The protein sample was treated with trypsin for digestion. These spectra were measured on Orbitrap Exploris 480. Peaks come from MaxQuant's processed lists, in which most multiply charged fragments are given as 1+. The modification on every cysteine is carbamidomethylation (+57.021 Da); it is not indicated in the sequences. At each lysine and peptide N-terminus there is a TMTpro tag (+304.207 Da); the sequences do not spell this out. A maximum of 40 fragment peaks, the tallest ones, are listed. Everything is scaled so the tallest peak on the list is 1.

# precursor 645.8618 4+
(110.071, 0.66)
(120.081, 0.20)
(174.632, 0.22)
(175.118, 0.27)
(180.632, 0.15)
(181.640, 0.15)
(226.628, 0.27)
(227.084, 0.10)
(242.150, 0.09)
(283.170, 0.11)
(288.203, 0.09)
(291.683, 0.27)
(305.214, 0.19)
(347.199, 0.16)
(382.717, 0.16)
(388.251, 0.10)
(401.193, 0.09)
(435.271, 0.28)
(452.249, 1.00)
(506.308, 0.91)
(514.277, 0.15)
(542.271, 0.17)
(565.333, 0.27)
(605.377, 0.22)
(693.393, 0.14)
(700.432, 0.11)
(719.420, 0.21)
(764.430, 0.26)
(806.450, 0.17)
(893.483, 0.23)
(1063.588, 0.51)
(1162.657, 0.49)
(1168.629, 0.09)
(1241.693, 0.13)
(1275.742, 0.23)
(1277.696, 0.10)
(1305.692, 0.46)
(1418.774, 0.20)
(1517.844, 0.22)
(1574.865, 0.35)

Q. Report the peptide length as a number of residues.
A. Peptide length = 21 residues.

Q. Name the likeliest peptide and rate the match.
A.
#1 M[Oxidation]LQALGSFHLVGLSSNVAFLR (confidence 99%)

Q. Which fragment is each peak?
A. b1 452.249, y4 506.308, imm. H 110.071, y10 1063.588, y11 1162.657, b9 1305.692, b12 1574.865, y3 435.271, y1 175.118, b2 565.333, b4 764.430, y8 893.483, y12 1275.742, y5 605.377, b11 1517.844, y6 719.420, imm. F 120.081, b10 1418.774, cleaved tag 305.214, y7 806.450, b3 693.393, b9-CH4SO 1241.693, b4-CH4SO 700.432, a9 1277.696, y2 288.203, LQ internal 242.150, b8 1168.629

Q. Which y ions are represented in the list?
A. y1, y2, y3, y4, y5, y6, y7, y8, y10, y11 and y12.

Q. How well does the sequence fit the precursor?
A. Calc. m/z 645.8627, error -1.5 ppm.